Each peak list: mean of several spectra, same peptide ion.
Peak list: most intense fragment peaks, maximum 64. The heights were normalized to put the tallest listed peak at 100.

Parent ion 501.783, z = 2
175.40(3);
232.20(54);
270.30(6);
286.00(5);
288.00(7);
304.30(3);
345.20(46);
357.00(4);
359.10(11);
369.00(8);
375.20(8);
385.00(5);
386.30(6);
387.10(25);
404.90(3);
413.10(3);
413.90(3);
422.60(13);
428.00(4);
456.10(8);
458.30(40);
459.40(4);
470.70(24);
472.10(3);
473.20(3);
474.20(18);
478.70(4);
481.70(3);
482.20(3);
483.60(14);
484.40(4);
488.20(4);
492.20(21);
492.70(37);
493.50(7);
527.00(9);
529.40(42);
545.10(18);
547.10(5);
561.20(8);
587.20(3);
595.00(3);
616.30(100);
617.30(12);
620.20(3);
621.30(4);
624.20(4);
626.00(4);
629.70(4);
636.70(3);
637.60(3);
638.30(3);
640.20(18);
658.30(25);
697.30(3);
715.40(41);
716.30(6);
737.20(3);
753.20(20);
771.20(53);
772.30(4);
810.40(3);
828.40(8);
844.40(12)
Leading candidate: GTEVSALLGR
Confidence: 99%
PTMs: none | Molecular formula: C42H75N13O15 | Calculated monoisotopic mass: 1001.5506 Da | Explained intensity: 65% | Backbone bonds with an ion: 8 of 9 | Protein: ATP synthase subunit beta (atpD, P0ABB4) | Residues: 252-261 | Taxon: Escherichia coli
Peak annotations: 232.20 = y2; 345.20 = y3; 458.30 = y4; 529.40 = y5; 616.30 = y6; 715.40 = y7; 844.40 = y8; 288.00 = b3; 387.10 = b4; 474.20 = b5; 545.10 = b6; 658.30 = b7; 828.40 = b9; 697.30 = y7-H2O; 369.00 = b4-H2O; 456.10 = b5-H2O; 640.20 = b7-H2O; 810.40 = b9-H2O; 359.10 = a4; 492.70 = prec-H2O^2; 459.40 = y4 M+1; 617.30 = y6 M+1; 716.30 = y7 M+1

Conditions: Species sampled: Escherichia coli. Precursors were fragmented using CID. Fragment tolerance: 0.5 m/z.